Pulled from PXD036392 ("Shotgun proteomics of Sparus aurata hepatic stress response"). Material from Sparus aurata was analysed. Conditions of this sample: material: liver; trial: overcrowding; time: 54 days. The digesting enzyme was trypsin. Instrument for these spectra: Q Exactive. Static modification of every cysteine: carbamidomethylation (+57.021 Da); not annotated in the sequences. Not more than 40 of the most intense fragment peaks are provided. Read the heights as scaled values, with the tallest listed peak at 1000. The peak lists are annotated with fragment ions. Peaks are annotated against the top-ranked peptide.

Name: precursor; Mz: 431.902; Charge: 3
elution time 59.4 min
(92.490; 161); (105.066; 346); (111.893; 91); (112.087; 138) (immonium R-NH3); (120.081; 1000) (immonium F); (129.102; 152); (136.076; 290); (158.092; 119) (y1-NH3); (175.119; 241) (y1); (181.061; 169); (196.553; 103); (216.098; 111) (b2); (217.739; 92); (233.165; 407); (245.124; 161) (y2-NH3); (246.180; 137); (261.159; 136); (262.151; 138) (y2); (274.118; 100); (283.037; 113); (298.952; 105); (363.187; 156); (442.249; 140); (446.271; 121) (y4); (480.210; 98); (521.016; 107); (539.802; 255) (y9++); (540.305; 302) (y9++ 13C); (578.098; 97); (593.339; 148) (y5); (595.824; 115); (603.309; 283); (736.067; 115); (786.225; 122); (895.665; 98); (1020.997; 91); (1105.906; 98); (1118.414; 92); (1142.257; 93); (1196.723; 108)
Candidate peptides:
#1 SQTDRLFALSR [high]
Theoretical neutral mass: 1292.6837 Da
Share of listed intensity explained: 39%
Bond coverage: 5 of 10
Protein match: Isochorismatase domain containing 2 (ISOC2, A0A671WEM9)
Residues: 137-147
Species: Sparus aurata
Residues whose order the peaks leave open: S1-Q2, T3-L6, A8-L9